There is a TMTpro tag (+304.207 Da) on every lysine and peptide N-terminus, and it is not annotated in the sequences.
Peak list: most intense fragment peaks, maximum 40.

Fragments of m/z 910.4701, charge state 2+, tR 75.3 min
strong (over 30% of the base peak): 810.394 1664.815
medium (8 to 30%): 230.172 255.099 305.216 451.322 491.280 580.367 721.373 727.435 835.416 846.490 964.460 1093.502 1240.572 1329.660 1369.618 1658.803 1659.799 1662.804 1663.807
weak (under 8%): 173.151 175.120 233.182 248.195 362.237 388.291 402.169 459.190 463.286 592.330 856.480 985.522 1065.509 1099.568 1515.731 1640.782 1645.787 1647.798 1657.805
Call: GETENEEFEK - 99%
Elemental formula: C66[13C]14H124N14[15N]4O29; Monoisotopic mass: 1818.9133 Da; Matched intensity: 41%; Bonds covered: 9 of 9; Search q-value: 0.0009; Protein: Caldesmon 1 (Cald1, E9QA15); Residues whose order the peaks leave open: none
Fragment annotation: y1 at 451.32, y2 at 580.37, y3 at 727.44, y4 at 856.48, y5 at 985.52, y6 at 1099.57, y8 at 1329.66, b1 at 362.24, b2 at 491.28, b3 at 592.33, b4 at 721.37, b5 at 835.42, b6 at 964.46, b7 at 1093.50, b8 at 1240.57, b9 at 1369.62, a2 at 463.29, a7 at 1065.51, whole tag at 305.22

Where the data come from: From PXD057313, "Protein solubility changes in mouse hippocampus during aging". The biological source of the sample is Mus musculus. Sample details: run type: fraction series; material: hippocampus; fraction: 12. The digesting enzyme was trypsin. Run on Orbitrap Exploris 480, fragmented with HCD.